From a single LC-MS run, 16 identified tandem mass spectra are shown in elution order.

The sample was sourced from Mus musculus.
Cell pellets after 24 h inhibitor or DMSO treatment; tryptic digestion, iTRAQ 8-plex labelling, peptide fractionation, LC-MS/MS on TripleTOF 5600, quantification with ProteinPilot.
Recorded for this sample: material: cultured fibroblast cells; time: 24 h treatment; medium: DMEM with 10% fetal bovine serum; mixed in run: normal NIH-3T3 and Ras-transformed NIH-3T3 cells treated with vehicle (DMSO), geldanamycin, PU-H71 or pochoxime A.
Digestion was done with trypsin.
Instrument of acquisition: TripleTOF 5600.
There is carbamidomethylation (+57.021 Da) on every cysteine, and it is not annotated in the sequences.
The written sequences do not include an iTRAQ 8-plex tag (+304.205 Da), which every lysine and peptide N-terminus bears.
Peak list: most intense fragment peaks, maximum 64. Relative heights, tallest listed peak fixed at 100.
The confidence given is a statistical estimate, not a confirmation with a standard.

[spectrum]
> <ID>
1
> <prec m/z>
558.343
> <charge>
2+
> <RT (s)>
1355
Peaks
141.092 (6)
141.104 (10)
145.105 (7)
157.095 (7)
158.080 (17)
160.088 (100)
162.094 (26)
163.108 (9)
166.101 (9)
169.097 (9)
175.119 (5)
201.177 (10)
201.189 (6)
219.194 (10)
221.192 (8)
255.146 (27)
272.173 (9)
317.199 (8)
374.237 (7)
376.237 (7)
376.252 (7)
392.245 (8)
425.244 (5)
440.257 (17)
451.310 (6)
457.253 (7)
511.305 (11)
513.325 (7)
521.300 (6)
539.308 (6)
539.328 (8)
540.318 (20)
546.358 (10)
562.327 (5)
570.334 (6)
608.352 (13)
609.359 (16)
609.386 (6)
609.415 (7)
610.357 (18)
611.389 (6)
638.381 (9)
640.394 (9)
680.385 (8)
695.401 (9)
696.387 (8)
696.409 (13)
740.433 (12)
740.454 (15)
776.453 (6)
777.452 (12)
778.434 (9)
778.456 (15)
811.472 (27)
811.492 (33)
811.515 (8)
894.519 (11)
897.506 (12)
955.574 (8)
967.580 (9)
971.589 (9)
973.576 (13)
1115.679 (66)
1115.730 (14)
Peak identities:
y1: 175.119
y2: 272.173
y4: 457.253
y5: 570.334
b1: 376.252
b3: 546.358
y2-NH3: 255.146
Assignment: AGLLGQPR
Chance of being right: 0.90
Bond coverage: 5 of 7
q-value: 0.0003
Residues whose order the peaks leave open: G2-L3, G5-Q6

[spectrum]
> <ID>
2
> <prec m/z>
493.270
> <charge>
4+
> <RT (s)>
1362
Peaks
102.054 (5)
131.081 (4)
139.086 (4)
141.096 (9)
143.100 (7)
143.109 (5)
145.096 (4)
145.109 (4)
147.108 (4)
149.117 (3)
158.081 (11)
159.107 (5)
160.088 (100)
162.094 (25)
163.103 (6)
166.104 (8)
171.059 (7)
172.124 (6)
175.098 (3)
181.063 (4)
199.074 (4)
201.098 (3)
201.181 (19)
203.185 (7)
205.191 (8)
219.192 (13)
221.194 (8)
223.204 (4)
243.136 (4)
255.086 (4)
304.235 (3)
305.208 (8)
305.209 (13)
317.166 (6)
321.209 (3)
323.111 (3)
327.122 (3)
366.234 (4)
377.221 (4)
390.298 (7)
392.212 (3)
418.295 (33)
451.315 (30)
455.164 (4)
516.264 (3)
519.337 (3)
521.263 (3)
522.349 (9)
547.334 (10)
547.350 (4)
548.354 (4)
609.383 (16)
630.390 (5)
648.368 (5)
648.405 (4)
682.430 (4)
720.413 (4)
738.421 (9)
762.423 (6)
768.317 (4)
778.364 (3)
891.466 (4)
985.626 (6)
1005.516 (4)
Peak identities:
y1: 451.315
y2: 522.349
y3: 609.383
y4: 738.421
b1: 418.295
b2: 547.334
b4: 762.423
b5: 891.466
b6: 1005.516
y4-H2O: 720.413
a1: 390.298
a2: 519.337
imm E: 102.054
whole tag: 305.209
Assignment: IETNENNLESAK
Chance of being right: 0.99
Bond coverage: 9 of 11
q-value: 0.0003
Residues whose order the peaks leave open: T3-N4, N7-L8

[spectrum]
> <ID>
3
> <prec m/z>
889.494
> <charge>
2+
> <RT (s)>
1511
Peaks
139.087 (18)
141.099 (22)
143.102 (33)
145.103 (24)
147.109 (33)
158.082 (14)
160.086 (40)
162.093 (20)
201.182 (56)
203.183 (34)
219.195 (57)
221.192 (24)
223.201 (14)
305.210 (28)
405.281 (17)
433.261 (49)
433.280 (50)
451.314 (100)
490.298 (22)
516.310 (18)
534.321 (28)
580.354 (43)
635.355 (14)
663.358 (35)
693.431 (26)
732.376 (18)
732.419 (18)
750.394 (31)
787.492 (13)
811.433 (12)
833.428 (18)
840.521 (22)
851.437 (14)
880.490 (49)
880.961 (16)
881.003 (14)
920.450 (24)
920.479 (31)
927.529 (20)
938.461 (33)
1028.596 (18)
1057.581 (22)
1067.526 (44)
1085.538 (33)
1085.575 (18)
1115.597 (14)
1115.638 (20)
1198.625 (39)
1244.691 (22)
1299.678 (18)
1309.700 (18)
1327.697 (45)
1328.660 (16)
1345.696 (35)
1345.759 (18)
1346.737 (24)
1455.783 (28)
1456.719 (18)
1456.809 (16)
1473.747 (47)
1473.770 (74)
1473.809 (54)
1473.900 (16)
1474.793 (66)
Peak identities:
y1: 451.314
y2: 580.354
y3: 693.431
y4: 840.521
y5: 927.529
y6: 1028.596
y7: 1115.638
y8: 1244.691
y9: 1345.696
b1: 433.280
b2: 534.321
b3: 663.358
b4: 750.394
b5: 851.437
b6: 938.461
b7: 1085.538
b8: 1198.625
y9-H2O: 1327.697
b2-H2O: 516.310
b4-H2O: 732.376
b5-H2O: 833.428
b6-H2O: 920.450
b7-H2O: 1067.526
a1: 405.281
a3: 635.355
p-H2O(2+): 880.490
whole tag: 305.210
Assignment: QTESTSFLEK
Chance of being right: 0.99
Bond coverage: 9 of 9
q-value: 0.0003
Residues whose order the peaks leave open: none

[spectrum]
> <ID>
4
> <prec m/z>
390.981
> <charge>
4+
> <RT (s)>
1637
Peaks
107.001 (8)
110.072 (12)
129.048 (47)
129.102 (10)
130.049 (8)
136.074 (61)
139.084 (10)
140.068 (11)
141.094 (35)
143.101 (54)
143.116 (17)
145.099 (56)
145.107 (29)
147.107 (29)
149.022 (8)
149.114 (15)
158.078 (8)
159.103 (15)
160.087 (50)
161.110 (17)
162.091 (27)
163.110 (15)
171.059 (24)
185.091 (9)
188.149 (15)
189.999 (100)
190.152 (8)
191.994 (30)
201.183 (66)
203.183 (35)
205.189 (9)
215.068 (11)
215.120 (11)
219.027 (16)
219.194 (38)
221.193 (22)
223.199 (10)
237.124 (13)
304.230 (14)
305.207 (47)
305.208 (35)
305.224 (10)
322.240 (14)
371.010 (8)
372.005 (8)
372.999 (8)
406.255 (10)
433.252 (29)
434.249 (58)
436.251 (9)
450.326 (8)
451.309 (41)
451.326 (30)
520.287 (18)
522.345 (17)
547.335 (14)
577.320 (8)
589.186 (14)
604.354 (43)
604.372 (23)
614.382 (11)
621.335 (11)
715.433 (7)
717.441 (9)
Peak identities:
y1: 451.326
y2: 614.382
y3: 715.433
b1: 434.249
b2: 547.335
b3: 604.354
b4: 717.441
a1: 406.255
imm Y: 136.074
Assignment: ELGIETYK
Chance of being right: 0.90
Close rivals: ELGLETYK [0.10]
Leucine and isoleucine cannot be told apart here.
Bond coverage: 7 of 7
Residues whose order the peaks leave open: none

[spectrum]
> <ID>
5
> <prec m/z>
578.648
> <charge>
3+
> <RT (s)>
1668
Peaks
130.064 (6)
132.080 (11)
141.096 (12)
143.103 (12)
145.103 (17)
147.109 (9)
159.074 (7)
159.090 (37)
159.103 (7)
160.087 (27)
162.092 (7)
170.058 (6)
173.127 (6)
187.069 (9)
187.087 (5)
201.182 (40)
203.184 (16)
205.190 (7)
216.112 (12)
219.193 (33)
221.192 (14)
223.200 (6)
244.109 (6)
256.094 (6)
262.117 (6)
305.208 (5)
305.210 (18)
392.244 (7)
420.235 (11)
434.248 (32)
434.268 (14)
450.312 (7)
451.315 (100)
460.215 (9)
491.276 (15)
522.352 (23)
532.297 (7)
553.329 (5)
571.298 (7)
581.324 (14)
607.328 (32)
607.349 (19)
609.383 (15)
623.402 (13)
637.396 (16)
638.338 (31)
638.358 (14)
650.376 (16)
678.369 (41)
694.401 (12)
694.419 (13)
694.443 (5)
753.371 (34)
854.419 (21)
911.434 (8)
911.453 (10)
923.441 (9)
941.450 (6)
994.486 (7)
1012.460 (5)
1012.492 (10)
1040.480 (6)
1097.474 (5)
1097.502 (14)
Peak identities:
y1: 451.315
y2: 522.352
y3: 609.383
b1: 420.235
b2: 491.276
b3: 638.338
b5: 854.419
b6: 941.450
b7: 1012.492
b6-H2O: 923.441
b7-H2O: 994.486
a1: 392.244
whole tag: 305.210
Assignment: DAFTDSALSAK
Chance of being right: 0.90
Bond coverage: 9 of 10
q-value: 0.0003
Residues whose order the peaks leave open: T4-D5

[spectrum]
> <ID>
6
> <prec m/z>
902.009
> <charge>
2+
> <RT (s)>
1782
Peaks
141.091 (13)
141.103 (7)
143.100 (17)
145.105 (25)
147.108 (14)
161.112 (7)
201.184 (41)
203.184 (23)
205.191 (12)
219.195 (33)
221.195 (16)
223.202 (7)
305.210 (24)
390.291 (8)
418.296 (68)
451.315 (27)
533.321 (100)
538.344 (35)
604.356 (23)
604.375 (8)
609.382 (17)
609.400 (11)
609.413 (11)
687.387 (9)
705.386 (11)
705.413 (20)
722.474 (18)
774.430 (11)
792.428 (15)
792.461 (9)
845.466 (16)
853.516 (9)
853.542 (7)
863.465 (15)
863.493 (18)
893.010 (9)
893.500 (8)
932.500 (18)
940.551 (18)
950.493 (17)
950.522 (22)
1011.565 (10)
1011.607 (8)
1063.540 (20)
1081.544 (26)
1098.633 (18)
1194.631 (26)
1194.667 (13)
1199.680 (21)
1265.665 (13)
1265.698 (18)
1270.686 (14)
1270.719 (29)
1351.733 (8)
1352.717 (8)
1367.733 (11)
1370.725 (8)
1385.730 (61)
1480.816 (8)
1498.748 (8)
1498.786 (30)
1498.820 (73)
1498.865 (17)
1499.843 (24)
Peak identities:
y1: 451.315
y2: 538.344
y3: 609.382
y4: 722.474
y5: 853.516
y6: 940.551
y7: 1011.565
y8: 1098.633
y9: 1199.680
y10: 1270.686
y11: 1385.730
b1: 418.296
b2: 533.321
b3: 604.356
b4: 705.413
b5: 792.428
b6: 863.465
b7: 950.522
b8: 1081.544
b9: 1194.631
b10: 1265.665
b11: 1352.717
y11-H2O: 1367.733
b4-H2O: 687.387
b5-H2O: 774.430
b6-H2O: 845.466
b7-H2O: 932.500
b8-H2O: 1063.540
p-H2O(2+): 893.010
p-NH3(2+): 893.500
whole tag: 305.210
Assignment: IDATSASMLASK
Chance of being right: 0.99
Bond coverage: 11 of 11
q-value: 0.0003
Residues whose order the peaks leave open: none

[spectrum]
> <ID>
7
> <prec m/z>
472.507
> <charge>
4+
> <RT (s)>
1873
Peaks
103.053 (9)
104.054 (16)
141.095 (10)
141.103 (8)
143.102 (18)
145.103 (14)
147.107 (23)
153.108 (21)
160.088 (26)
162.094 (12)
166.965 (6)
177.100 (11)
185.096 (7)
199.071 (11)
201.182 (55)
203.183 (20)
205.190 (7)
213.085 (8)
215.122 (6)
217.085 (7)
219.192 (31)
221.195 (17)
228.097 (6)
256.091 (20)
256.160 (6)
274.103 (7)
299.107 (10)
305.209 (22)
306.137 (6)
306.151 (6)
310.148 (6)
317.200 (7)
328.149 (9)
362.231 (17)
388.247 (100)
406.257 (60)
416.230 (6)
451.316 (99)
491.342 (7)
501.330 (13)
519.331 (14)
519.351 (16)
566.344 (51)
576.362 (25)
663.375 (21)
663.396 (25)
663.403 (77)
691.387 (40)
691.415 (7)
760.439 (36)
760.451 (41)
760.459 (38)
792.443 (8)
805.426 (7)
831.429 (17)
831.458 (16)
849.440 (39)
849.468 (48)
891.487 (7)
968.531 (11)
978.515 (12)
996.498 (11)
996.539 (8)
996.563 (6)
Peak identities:
y1: 451.316
y2: 566.344
y3: 663.396
y4: 760.451
y5: 891.487
b1: 406.257
b2: 519.351
b3: 576.362
b4: 691.387
b5: 792.443
b6: 849.468
b7: 996.539
b2-H2O: 501.330
b6-H2O: 831.458
b7-H2O: 978.515
a2: 491.342
a7: 968.531
internal GDT-H2O: 256.091
internal GDT: 274.103
imm M: 104.054
Assignment: TLGDTGFMPPDK
Chance of being right: 0.99
Bond coverage: 11 of 11
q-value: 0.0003
Residues whose order the peaks leave open: none

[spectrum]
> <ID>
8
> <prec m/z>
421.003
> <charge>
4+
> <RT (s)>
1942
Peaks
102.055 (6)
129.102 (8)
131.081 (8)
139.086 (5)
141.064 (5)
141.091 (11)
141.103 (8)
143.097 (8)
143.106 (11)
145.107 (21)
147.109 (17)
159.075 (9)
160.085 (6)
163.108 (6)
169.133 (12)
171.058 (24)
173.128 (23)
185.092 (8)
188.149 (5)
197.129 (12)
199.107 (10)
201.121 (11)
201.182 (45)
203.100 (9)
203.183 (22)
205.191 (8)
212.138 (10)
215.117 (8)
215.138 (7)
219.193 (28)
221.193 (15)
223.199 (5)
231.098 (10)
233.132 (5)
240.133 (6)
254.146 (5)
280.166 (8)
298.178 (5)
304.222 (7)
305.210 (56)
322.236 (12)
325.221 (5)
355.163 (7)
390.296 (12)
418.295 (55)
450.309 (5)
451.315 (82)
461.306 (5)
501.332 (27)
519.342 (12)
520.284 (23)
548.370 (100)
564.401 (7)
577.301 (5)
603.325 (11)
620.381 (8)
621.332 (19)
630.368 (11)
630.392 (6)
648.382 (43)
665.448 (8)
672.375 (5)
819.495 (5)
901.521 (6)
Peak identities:
y1: 451.315
y2: 548.370
b1: 418.295
b2: 519.342
b3: 648.382
b2-H2O: 501.332
b3-H2O: 630.368
b6-H2O: 901.521
a1: 390.296
imm E: 102.055
whole tag: 305.210
Assignment: LTELGTVDPK
Chance of being right: 0.99
Bond coverage: 5 of 9
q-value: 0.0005
Residues whose order the peaks leave open: L4-D8

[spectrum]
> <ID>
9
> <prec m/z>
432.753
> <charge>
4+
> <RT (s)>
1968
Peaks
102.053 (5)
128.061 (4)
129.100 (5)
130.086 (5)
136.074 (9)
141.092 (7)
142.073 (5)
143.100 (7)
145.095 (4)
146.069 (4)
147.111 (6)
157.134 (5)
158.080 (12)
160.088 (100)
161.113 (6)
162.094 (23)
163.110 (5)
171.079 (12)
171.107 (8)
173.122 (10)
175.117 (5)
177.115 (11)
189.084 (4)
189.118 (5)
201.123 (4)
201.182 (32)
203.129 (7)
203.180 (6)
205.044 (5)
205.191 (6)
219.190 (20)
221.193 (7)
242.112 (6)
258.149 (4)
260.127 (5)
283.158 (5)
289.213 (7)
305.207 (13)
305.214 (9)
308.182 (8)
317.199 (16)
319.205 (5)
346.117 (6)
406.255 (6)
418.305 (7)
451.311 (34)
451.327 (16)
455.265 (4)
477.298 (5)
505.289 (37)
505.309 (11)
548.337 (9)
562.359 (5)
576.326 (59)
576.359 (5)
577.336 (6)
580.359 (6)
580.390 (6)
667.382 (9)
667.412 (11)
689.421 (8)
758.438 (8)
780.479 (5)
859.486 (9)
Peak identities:
y1: 451.311
y2: 580.359
y3: 667.382
y4: 780.479
b2: 505.289
b3: 576.326
b4: 689.421
y2-H2O: 562.359
b5-H2O: 758.438
b6-H2O: 859.486
a1: 406.255
a2: 477.298
a3: 548.337
imm E: 102.053
Assignment: EAALSTALSEK
Chance of being right: 0.99
Bond coverage: 7 of 10
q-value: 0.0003
Residues whose order the peaks leave open: E1-A2, S5-A7

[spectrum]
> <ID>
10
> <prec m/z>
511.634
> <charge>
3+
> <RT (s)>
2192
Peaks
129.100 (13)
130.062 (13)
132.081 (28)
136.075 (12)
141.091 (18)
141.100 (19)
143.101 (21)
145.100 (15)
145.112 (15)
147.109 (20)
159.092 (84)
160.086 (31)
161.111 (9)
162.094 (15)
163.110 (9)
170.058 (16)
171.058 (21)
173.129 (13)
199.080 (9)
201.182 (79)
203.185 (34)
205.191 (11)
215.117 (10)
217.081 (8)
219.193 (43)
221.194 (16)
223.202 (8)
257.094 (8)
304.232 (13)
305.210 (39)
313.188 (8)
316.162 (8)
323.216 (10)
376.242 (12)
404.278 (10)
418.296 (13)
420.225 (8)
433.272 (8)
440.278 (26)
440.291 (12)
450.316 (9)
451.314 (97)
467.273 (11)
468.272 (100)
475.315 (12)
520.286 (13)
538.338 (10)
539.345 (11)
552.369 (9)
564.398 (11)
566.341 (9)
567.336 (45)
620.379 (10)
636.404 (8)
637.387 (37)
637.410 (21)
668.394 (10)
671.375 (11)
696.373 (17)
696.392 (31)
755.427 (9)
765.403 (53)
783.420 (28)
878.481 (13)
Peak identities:
y1: 451.314
y2: 637.387
b1: 468.272
b2: 567.336
b3: 696.392
b4: 783.420
y2-NH3: 620.379
b4-H2O: 765.403
b5-H2O: 878.481
a1: 440.278
a2: 539.345
a3: 668.394
internal ES: 217.081
imm Y: 136.075
imm W: 159.092
whole tag: 305.210
Assignment: YVESLWK
Chance of being right: 0.99
Bond coverage: 6 of 6
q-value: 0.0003
Residues whose order the peaks leave open: none

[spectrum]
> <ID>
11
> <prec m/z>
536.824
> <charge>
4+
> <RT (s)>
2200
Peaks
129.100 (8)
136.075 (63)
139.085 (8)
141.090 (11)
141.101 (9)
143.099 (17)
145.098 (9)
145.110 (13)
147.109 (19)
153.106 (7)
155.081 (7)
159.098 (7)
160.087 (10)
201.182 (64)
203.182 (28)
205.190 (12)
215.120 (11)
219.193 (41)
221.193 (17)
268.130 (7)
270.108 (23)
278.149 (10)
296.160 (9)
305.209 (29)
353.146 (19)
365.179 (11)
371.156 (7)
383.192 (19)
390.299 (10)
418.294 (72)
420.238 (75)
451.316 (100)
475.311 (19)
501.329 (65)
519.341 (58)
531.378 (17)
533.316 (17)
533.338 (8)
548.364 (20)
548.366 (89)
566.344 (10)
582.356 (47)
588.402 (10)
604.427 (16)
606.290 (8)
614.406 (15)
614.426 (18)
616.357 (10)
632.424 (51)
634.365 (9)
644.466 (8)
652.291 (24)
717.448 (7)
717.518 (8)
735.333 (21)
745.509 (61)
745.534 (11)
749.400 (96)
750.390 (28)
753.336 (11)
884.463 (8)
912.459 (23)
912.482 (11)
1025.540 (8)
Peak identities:
y1: 451.316
y2: 548.366
b1: 418.294
b2: 519.341
b3: 632.424
b4: 745.509
b2-H2O: 501.329
a1: 390.299
a3: 604.427
internal PGD: 270.108
internal PPT-H2O: 278.149
internal PPT: 296.160
internal PGDT: 371.156
internal PPTS: 383.192
whole tag: 305.209
Assignment: LTLLPPTSPGDTVPK
Chance of being right: 0.90
Bond coverage: 6 of 14
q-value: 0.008
Residues whose order the peaks leave open: P5-V13

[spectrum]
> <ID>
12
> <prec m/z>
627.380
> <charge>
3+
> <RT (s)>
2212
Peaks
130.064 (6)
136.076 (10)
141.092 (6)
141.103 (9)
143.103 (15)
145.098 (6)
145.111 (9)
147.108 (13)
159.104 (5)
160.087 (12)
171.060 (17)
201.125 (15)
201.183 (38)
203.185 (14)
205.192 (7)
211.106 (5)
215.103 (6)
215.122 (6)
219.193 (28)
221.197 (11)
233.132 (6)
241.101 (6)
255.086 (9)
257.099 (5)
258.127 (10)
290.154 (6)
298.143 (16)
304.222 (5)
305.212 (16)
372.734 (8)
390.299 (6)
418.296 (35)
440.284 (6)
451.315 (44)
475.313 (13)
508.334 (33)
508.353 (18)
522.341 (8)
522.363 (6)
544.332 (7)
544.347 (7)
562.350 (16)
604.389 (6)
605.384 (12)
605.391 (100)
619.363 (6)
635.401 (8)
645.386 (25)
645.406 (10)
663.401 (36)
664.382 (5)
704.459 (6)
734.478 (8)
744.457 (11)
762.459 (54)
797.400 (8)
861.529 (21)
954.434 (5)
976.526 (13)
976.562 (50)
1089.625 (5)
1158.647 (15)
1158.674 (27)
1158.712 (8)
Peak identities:
y1: 451.315
y2: 508.334
y3: 605.391
y4: 704.459
b1: 418.296
b2: 475.313
b3: 562.350
b4: 663.401
b5: 762.459
b6: 861.529
b7: 976.562
b8: 1089.625
b3-H2O: 544.347
b4-H2O: 645.386
b5-H2O: 744.457
b9-H2O: 1158.674
a1: 390.299
a4: 635.401
internal TV: 201.125
internal VD: 215.103
whole tag: 305.212
Assignment: LGSTVVDLSVPGK
Chance of being right: 0.99
Bond coverage: 12 of 12
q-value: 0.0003
Residues whose order the peaks leave open: none

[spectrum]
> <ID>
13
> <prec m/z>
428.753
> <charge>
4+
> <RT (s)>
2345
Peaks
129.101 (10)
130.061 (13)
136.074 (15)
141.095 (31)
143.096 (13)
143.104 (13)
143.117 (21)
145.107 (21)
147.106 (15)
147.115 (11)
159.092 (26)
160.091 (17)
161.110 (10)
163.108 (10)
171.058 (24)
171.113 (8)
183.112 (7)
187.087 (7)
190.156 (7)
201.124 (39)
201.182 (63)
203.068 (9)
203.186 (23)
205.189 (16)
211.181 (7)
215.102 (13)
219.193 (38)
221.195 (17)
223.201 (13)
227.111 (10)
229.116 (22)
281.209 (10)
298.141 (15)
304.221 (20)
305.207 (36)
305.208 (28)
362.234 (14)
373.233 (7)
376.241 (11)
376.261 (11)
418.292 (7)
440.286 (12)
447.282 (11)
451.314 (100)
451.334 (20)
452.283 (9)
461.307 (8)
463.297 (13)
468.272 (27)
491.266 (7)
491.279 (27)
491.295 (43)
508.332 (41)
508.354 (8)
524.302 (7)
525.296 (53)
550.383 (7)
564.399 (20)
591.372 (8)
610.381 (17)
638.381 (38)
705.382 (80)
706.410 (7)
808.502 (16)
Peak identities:
y1: 451.314
y2: 564.399
b1: 491.295
b3: 705.382
a1: 463.297
imm W: 159.092
Assignment: WVDISDQLK
Chance of being right: 0.90
Bond coverage: 4 of 8
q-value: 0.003
Residues whose order the peaks leave open: V2-D3, I4-Q7

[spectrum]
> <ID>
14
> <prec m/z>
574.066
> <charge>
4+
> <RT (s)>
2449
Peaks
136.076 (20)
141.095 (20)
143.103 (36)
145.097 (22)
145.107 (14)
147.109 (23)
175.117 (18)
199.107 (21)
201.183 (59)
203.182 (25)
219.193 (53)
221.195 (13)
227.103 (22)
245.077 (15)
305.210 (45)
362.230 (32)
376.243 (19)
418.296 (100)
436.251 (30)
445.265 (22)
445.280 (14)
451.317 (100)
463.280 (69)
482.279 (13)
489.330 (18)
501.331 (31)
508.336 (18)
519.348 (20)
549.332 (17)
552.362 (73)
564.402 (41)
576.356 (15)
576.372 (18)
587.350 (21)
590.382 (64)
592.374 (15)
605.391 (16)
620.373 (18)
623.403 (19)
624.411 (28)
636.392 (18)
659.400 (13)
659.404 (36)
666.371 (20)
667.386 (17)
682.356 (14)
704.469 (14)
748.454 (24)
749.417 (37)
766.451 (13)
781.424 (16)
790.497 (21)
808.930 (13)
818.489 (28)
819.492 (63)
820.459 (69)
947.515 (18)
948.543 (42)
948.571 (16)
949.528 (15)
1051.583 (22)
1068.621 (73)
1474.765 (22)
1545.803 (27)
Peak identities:
y1: 175.117
y5: 587.350
y9: 1068.621
y13: 1474.765
y14: 1545.803
y15(2+): 808.930
b1: 362.230
b2: 463.280
b3: 576.372
b5: 748.454
b6: 819.492
y9-NH3: 1051.583
b2-H2O: 445.265
b4-H2O: 659.404
internal PLRDAE: 682.356
Assignment: GTITAASGFDPLRDAEVLR
Chance of being right: 0.99
Bond coverage: 9 of 18
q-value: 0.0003
Residues whose order the peaks leave open: S7-D10, P11-D14, A15-L18

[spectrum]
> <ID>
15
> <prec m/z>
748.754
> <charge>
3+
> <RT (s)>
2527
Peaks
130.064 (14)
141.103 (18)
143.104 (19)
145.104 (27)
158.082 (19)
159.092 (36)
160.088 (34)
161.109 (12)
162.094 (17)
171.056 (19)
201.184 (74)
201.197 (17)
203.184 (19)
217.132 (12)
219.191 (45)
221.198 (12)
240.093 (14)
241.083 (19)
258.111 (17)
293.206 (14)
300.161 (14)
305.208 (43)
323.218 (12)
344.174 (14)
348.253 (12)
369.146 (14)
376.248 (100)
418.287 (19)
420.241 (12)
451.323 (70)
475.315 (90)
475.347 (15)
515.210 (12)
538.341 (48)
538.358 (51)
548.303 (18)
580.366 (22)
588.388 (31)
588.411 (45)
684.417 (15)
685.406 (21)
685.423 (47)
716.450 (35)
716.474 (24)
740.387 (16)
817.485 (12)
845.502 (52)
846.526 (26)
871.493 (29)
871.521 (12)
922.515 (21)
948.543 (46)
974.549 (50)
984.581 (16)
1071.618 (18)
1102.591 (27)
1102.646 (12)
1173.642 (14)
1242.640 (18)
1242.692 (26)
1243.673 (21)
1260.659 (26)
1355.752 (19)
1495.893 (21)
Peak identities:
y1: 451.323
y2: 538.358
y3: 685.423
y4: 871.493
y5: 984.581
y6: 1071.618
b1: 376.248
b2: 475.315
b3: 588.411
b4: 716.450
b5: 845.502
b6: 974.549
b7: 1102.591
b8: 1173.642
b9: 1260.659
b9-H2O: 1242.640
b10-H2O: 1355.752
a1: 348.253
internal QEEQ: 515.210
imm W: 159.092
Assignment: AVLQEEQASLWFSK
Chance of being right: 0.99
Bond coverage: 13 of 13
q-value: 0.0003
Residues whose order the peaks leave open: none

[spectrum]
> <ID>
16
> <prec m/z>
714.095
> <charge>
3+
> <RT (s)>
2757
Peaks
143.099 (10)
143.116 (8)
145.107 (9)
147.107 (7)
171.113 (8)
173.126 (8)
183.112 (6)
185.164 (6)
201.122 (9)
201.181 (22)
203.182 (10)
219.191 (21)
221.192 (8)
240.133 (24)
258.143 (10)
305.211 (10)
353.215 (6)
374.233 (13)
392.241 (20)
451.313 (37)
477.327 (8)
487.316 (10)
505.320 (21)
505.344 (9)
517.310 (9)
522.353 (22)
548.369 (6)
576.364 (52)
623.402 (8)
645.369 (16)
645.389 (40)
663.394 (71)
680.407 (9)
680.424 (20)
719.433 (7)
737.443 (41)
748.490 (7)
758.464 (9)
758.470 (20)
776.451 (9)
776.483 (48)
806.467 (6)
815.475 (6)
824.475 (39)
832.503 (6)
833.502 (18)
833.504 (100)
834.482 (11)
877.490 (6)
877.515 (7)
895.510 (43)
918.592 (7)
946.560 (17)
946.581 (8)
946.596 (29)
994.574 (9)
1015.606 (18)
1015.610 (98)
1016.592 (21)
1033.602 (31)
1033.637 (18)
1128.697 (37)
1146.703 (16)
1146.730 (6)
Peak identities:
y1: 451.313
y2: 522.353
y3: 623.402
y4: 680.424
y5: 737.443
y6: 824.475
y7: 895.510
y8: 994.574
b1: 392.241
b2: 505.320
b3: 576.364
b4: 663.394
b5: 776.483
b6: 833.504
b7: 946.581
b8: 1033.602
b9: 1146.703
y5-H2O: 719.433
y6-H2O: 806.467
y7-H2O: 877.515
b2-H2O: 487.316
b4-H2O: 645.389
b5-H2O: 758.470
b8-H2O: 1015.610
b9-H2O: 1128.697
a2: 477.327
a3: 548.369
a7: 918.592
internal LG-CO: 143.116
internal LG: 171.113
internal SL-CO: 173.126
internal SL-H2O: 183.112
internal SL: 201.122
internal SLG-H2O: 240.133
internal SLG: 258.143
whole tag: 305.211
Assignment: SLASLGLSLVASGGTAK
Chance of being right: 0.99
Bond coverage: 16 of 16
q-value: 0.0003
Residues whose order the peaks leave open: none